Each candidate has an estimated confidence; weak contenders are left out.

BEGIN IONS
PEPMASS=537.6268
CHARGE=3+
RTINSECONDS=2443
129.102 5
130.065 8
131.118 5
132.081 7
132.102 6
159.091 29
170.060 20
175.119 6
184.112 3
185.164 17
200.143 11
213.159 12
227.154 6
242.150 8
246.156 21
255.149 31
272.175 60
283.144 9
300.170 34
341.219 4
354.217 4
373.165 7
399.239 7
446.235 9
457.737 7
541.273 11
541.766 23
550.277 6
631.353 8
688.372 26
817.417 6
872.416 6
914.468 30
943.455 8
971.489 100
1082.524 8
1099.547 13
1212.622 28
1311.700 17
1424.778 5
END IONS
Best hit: WLVLQGPEGGKAEAR, probability 99%
Modified residues: none
Cleavages seen: 12 of 14
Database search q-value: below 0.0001
Source protein: N-acetyltransferase domain-containing protein (SMACR_03288, A0A8S9A1L5)
Order not fixed by the main ion series: G10-K11, A12-E13
Ion assignments: {"y10": 971.489, "a2": 272.175, "b2": 300.170, "y9": 914.468, "immonium W": 159.091, "y12": 1212.622, "y7": 688.372, "y11-NH3^2+": 541.766, "y2": 246.156, "y13": 1311.700, "internal LV-CO": 185.164, "y11": 1099.547, "internal LV": 213.159, "y11-H2O^2+": 541.273, "y4": 446.235, "internal LQ": 242.150, "y6": 631.353, "y11-NH3": 1082.524, "y9^2+": 457.737, "b3": 399.239, "y11^2+": 550.277, "y1": 175.119, "y8": 817.417, "y14": 1424.778, "internal VLQ": 341.219}

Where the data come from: Material from Sordaria macrospora was analysed. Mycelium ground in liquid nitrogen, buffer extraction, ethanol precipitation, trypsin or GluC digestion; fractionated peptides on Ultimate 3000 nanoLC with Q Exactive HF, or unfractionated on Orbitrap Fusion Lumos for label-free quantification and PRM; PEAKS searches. Sample details: strain: R19027 (wild type); genotype: wild type; genome: PRJNA391581; material: mycelium; time: 7 days; medium: BMM liquid medium; method: trypsin digestion, pH 8. Cleavage enzyme: trypsin.